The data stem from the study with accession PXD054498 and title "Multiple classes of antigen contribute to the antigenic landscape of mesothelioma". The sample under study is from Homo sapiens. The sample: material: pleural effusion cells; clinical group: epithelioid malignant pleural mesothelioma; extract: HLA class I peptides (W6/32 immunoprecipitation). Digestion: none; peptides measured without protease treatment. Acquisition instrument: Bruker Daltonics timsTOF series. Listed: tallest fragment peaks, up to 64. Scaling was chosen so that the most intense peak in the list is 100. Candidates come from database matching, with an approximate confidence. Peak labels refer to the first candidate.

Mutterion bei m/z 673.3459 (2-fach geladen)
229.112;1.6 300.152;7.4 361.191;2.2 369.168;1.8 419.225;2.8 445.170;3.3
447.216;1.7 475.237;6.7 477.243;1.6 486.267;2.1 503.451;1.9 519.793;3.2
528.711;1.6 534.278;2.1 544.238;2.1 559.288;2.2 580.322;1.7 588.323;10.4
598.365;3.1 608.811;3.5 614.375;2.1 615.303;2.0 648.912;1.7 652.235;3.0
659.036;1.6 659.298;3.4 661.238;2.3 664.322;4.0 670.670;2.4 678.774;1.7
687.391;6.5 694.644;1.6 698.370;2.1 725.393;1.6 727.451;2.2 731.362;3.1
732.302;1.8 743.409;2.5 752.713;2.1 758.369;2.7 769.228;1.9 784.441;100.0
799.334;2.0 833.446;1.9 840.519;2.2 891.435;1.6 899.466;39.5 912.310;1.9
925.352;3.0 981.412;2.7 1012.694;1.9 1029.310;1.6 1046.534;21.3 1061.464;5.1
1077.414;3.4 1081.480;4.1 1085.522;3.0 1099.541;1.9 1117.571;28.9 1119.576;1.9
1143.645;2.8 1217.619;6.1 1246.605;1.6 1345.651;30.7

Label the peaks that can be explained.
[(229.112, "b2"), (300.152, "b3"), (361.191, "y2"), (419.225, "a4"), (447.216, "b4"), (475.237, "y3"), (544.238, "b5-H2O"), (559.288, "y9^2+"), (588.323, "y4"), (615.303, "y10-NH3^2+"), (659.298, "b6"), (687.391, "y5"), (758.369, "b7"), (784.441, "y6"), (899.466, "y7"), (1046.534, "y8"), (1099.541, "y9-H2O"), (1117.571, "y9"), (1246.605, "y10")]

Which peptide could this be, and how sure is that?
VEAFDPVLNRW
Confidence: very strong

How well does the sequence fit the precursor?
From the calculated m/z, 673.3486, an error of -4.0 ppm follows.